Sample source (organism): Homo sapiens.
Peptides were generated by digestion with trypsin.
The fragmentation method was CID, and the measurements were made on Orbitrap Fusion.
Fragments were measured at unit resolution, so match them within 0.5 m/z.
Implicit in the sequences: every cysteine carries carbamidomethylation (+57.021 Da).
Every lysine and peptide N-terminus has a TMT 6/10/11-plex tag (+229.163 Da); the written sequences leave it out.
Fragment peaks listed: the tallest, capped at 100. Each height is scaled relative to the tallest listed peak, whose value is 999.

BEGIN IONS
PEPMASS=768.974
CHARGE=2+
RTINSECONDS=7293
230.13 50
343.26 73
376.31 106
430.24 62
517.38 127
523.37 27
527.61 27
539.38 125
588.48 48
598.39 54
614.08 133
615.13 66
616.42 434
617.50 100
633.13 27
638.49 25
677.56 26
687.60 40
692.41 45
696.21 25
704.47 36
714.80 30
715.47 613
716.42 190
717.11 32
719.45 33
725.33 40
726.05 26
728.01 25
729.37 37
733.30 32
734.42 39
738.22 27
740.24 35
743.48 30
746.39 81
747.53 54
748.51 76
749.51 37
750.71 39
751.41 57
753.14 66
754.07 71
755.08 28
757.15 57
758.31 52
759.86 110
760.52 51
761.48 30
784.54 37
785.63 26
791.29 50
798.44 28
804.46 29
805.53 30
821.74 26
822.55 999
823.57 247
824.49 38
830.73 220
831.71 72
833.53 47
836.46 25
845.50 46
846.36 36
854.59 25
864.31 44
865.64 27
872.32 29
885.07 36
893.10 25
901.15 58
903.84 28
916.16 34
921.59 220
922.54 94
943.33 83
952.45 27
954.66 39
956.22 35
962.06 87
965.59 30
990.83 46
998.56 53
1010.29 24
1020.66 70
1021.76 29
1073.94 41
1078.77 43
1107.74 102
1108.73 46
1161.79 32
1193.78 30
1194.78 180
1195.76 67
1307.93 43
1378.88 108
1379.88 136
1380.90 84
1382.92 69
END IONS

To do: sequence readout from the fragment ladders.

For precursor m/z 768.974 and charge 2+: neutral mass 1535.933 Da.

y fragments, read from the C-terminus, starting with one water and one proton (19.018):
y1 376.31: +357.29 = K(+229.16)
y2 539.38: +163.07 = Y
y3 638.49: +99.11 = V
y5 822.55: +184.06 = possibly A + L/I, or P + S
y6 921.59: +99.04 = V
y7 1020.66: +99.07 = V
y8 1107.74: +87.08 = S
y9 1194.78: +87.04 = S
The last y ion falls 342.16 short of MH+, which corresponds to L/I with the terminal +229.16

b fragments, read from the N-terminus, starting with one proton (1.007):
b1 343.26: +342.25 = L/I with the terminal +229.16
b2 430.24: +86.98 = S
b3 517.38: +87.14 = S
b4 616.42: +99.04 = V
b5 715.47: +99.05 = V
b 998.56: +283.09 = possibly P + W
b 1161.79: +163.23 = Y
Delta (MH+ - H2O - last b): 357.14 = K(+229.16)

The steps fix LSSVV[184.06]VYK, where a mass stands for residues that they leave open. I and L are not distinguished.

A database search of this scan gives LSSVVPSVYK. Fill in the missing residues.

184.06 = PS (calculated 184.085)
Total: 1535.933 Da calculated, 1535.933 Da from the precursor.

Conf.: 99%
Annotated peaks:
343.26: b1+
376.31: y1+
430.24: b2+
517.38: b3+
539.38: y2+
588.48: a4+
598.39: b4-H2O+
616.42: b4+
617.50: b4+ M+1
638.49: y3+
715.47: b5+
716.42: b5+ M+1
759.86: parent-H2O++
784.54: a6+
804.46: y5-H2O+
805.53: y5-NH3+
822.55: y5+
823.57: y5+ M+1
921.59: y6+
922.54: y6+ M+1
998.56: b8+
1020.66: y7+
1021.76: y7+ M+1
1107.74: y8+
1108.73: y8+ M+1
1161.79: b9+
1194.78: y9+
1195.76: y9+ M+1